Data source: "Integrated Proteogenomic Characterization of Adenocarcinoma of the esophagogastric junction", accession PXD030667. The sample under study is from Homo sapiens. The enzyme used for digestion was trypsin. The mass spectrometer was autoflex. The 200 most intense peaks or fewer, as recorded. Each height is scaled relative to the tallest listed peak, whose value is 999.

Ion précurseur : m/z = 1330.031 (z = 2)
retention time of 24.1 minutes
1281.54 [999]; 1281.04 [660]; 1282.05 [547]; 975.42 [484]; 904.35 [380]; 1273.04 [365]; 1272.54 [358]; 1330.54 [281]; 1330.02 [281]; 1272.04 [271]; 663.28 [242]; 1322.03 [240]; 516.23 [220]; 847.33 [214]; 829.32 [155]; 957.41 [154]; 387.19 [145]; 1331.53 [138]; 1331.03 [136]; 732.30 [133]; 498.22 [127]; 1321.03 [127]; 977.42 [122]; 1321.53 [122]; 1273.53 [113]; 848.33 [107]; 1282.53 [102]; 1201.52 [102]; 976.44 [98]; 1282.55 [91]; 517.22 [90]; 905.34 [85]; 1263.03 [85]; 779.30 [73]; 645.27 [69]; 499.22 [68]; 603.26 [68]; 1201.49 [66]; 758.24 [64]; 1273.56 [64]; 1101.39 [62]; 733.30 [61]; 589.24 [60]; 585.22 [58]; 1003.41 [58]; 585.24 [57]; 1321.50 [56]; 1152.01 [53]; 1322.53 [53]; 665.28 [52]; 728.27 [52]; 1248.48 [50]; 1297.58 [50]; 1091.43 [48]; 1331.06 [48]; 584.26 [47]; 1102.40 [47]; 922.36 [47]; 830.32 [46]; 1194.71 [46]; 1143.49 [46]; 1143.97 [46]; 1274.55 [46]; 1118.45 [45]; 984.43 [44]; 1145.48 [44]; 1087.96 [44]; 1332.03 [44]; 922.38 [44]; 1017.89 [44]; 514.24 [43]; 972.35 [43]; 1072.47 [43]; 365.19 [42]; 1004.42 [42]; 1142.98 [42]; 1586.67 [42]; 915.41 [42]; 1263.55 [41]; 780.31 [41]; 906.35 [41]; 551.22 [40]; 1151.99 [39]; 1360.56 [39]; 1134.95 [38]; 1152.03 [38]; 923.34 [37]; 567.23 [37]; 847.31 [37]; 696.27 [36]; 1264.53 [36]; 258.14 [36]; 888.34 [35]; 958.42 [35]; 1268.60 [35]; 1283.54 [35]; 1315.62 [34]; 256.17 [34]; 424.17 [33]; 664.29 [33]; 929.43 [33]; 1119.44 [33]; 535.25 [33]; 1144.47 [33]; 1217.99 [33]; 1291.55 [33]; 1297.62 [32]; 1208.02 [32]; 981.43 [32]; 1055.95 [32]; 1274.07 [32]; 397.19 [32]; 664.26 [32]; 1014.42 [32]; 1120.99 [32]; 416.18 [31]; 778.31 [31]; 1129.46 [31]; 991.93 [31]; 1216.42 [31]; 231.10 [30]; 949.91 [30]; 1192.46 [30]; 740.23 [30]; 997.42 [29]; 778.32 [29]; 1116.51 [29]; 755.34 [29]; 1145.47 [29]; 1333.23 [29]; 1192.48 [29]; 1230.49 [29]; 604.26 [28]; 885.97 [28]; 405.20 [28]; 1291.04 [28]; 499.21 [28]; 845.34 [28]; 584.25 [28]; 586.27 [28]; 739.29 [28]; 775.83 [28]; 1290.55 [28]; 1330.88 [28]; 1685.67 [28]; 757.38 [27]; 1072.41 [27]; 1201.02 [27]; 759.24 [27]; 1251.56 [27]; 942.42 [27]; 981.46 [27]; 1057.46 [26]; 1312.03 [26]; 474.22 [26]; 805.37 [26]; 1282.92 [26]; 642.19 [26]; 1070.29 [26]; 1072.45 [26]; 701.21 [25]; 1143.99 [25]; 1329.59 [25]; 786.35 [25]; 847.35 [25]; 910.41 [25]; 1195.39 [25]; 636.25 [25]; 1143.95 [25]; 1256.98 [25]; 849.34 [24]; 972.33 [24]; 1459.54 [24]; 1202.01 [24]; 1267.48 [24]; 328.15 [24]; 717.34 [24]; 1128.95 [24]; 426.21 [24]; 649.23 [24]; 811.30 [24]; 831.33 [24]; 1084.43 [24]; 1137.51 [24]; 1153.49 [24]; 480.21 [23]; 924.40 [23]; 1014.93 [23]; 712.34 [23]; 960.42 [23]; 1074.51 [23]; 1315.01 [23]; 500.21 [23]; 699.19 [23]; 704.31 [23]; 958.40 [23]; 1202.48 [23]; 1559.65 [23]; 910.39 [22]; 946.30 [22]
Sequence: EEKESEDKPEIEDVGS[Phospho]DEEEEK
Posterior probability: 0.99
Chemical formula: C104H164N25O54P; Monoisotopic mass: 2658.0593 Da; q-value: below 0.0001; Source protein: Heat shock protein HSP 90-alpha (HSP90AA1, P07900); Residues: 248-269; Measured neutral mass: 2658.047 Da
Fragment assignments: {"1281.54": "precursor-H3PO4^2 isotope", "1281.04": "precursor-H3PO4^2", "1282.05": "precursor-H3PO4^2 2nd isotope", "975.42": "b8", "904.35": "y8-H3PO4", "1330.54": "precursor^2 isotope", "1330.02": "precursor^2", "663.28": "y5", "1322.03": "precursor-H2O^2 2nd isotope", "516.23": "b4", "847.33": "b7", "829.32": "b7-H2O", "957.41": "b8-H2O", "387.19": "b3", "1331.53": "precursor^2 3rd isotope", "1331.03": "precursor^2 2nd isotope", "732.30": "b6", "498.22": "b4-H2O", "1321.03": "precursor-H2O^2", "1321.53": "precursor-H2O^2 isotope", "848.33": "b7 isotope", "1201.52": "b10", "1282.55": "precursor-H3PO4^2 3rd isotope", "645.27": "y5-H2O", "499.22": "b4-H2O isotope", "603.26": "b5", "1101.39": "y9", "733.30": "b6 isotope", "1003.41": "y9-H3PO4", "1152.01": "y20-H3PO4^2", "1322.53": "precursor-H2O^2 3rd isotope", "1297.58": "b11-NH3", "584.26": "int. PEIED", "1102.40": "y9 isotope", "830.32": "b7-H2O isotope", "1118.45": "y10-H3PO4", "1087.96": "y19-H3PO4^2", "1072.47": "b9", "1004.42": "y9-H3PO4 isotope", "1586.67": "y14-H3PO4", "915.41": "y16-H3PO4^2", "258.14": "y2-H2O", "958.42": "b8-H2O isotope", "664.29": "y5 isotope", "1014.42": "b18-H3PO4^2", "778.31": "y6", "1216.42": "y10", "231.10": "a2", "949.91": "b17-H3PO4^2", "1192.46": "b20^2", "1192.48": "y20-NH3^2", "604.26": "b5 isotope", "1072.41": "y18^2", "1256.98": "b21^2", "831.33": "b7-H2O 2nd isotope", "1014.93": "b18-H3PO4^2 isotope", "704.31": "a6", "958.40": "b8-NH3"}